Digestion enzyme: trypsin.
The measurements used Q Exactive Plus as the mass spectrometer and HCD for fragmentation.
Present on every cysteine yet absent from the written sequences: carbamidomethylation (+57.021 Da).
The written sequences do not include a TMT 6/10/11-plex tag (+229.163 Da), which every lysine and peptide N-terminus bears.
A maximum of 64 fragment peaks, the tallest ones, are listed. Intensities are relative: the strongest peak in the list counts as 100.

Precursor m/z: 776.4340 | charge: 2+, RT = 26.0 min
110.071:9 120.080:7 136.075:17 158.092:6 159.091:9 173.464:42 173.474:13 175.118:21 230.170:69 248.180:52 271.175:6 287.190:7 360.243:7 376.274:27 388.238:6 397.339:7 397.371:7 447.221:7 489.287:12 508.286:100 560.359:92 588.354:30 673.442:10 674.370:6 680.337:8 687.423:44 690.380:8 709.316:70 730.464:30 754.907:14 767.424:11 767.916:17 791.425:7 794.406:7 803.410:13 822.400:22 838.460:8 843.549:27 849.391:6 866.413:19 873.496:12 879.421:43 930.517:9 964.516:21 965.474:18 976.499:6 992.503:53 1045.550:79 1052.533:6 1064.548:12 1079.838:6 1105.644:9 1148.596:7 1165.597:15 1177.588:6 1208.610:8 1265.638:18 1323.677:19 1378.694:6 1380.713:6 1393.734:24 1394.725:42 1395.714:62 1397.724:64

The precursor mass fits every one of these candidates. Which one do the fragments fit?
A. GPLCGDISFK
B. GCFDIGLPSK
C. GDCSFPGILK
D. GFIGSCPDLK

(B)

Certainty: 99%
Assignments:
- 120.080: imm(F)
- 230.170: intact tag
- 287.190: b1
- 376.274: y1
- 447.221: b2
- 560.359: y3
- 673.442: y4
- 709.316: b4
- 730.464: y5
- 767.424: precursor-H2O²⁺
- 767.916: precursor-NH3²⁺
- 794.406: a5
- 822.400: b5
- 843.549: y6
- 879.421: b6
- 964.516: a7
- 992.503: b7
- 1105.644: y8